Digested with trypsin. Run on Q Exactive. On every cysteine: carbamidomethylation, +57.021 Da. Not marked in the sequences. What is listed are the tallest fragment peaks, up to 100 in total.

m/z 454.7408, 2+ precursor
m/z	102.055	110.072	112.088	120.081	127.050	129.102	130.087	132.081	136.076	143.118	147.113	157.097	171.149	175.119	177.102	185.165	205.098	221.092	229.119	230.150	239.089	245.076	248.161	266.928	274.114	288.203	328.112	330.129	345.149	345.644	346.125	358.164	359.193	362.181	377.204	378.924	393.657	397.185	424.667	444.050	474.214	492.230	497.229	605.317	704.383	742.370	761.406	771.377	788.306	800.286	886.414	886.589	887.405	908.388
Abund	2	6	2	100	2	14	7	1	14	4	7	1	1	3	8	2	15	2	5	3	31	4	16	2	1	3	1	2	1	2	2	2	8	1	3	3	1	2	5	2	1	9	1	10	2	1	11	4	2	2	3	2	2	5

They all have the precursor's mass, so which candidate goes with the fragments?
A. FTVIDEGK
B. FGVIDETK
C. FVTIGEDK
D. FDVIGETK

The answer is B.

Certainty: 99%
Fragment assignments:
ion	m/z
y1	147.11
y2	248.16
y3	377.20
y4	492.23
y5	605.32
y6	704.38
y7	761.41
b2	205.10
y1-H2O	129.10
y1-NH3	130.09
y2-H2O	230.15
y3-H2O	359.19
a2	177.10
internal GV	157.10
internal ID	229.12
internal DE	245.08
internal DET-H2O	328.11
internal DET	346.13
internal IDE	358.16
imm E	102.06
imm F	120.08